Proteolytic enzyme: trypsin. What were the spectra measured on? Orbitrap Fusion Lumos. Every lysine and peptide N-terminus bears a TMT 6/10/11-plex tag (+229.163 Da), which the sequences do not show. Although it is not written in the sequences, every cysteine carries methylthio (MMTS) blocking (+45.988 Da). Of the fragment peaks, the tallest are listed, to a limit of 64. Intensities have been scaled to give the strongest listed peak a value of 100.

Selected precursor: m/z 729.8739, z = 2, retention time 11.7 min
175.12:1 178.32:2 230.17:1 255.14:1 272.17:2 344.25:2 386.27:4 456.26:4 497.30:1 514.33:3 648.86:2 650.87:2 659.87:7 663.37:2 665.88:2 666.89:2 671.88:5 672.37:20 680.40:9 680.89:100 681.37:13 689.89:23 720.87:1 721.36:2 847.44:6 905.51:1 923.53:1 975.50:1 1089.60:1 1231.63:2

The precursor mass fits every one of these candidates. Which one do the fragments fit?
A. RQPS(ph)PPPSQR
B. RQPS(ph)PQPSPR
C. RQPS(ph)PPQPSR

B
Totals of matched b and y ions: 4 for A, 6 for B and 4 for C.

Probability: 98%
Annotated peaks:
175.12,y1
230.17,whole tag
255.14,y2-NH3
272.17,y2
386.27,b1
456.26,y4
497.30,b2-NH3
514.33,b2
680.40,b4-H3PO4
680.89,precursor-H3PO4++
681.37,y6
720.87,precursor-H2O++
721.36,precursor-NH3++
847.44,y8-H3PO4
905.51,b6-H3PO4
975.50,y9-H3PO4
1089.60,b8-H3PO4